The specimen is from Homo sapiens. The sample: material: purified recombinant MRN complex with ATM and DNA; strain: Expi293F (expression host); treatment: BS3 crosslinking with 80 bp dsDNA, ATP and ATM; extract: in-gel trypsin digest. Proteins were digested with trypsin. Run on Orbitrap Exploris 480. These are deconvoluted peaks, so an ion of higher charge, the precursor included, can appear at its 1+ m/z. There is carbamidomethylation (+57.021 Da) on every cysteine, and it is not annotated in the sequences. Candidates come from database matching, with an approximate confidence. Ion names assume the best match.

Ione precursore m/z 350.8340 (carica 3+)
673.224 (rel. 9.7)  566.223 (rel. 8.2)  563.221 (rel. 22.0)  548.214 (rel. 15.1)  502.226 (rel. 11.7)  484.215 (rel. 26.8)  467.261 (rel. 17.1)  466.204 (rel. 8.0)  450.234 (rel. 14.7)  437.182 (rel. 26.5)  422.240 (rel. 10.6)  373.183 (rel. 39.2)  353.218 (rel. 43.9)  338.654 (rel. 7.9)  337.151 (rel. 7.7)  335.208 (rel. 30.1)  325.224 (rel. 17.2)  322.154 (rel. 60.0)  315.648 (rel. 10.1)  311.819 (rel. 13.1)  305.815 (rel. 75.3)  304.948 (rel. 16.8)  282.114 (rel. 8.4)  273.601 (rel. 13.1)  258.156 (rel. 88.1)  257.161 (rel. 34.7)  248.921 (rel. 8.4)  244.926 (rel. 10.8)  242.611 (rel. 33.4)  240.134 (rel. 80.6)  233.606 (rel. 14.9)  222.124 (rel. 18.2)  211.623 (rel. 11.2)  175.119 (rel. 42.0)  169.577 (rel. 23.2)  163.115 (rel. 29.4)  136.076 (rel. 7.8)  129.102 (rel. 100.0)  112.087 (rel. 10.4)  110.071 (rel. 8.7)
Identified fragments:
* 112.087 = R-NH3 immonium
* 175.119 = y1
* 240.134 = b2-H2O
* 258.156 = y2-CH4SO
* 322.154 = y2
* 353.218 = b3-H2O
* 373.183 = y3-CH4SO
* 437.182 = y3
* 467.261 = b4-H2O
* 502.226 = y4-CH4SO
* 548.214 = y4-H2O
* 566.223 = y4
Potential peptides:
* EKINEDM[Oxidation]R, 0.99
Calculated monoisotopic mass: 1049.4812 Da; Share of listed intensity explained: 43%; Backbone bonds with an ion: 4 of 7; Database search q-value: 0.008; Taxon: Homo sapiens; Neutral mass: 1049.480 Da; Order taken from the database: E1-N4